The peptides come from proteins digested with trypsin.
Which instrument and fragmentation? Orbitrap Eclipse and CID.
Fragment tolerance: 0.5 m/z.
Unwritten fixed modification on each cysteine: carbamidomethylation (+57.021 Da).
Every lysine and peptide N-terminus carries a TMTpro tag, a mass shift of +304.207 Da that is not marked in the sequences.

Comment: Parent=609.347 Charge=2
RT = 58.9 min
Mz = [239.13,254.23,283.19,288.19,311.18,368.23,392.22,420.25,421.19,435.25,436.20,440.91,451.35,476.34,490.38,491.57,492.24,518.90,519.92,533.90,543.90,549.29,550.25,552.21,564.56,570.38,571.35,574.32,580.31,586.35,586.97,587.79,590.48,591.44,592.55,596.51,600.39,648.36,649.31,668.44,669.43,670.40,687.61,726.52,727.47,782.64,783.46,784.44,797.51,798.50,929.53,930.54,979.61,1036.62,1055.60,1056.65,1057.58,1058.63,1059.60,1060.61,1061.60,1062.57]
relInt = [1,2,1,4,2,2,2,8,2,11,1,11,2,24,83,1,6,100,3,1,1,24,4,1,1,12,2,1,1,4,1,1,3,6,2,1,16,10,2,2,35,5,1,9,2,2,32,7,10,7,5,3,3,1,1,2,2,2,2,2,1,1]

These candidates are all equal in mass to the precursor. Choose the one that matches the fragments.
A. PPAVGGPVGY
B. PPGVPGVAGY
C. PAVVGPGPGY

Answer: A
Match counts for b and y ions: 11 for A, 3 for B and 4 for C.

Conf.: near certain, 99%
What each peak is: {"b4": 669.43, "b6": 783.46, "y6": 549.29, "precursor-H2O++": 600.39, "b3": 570.38, "y4": 435.25, "y7": 648.36, "b5": 726.52, "b6 isotope": 784.44, "y5": 492.24, "b4 isotope": 670.40, "y6 isotope": 550.25, "b8": 979.61, "b5 isotope": 727.47, "y7 isotope": 649.31, "b3 isotope": 571.35, "y4 isotope": 436.20}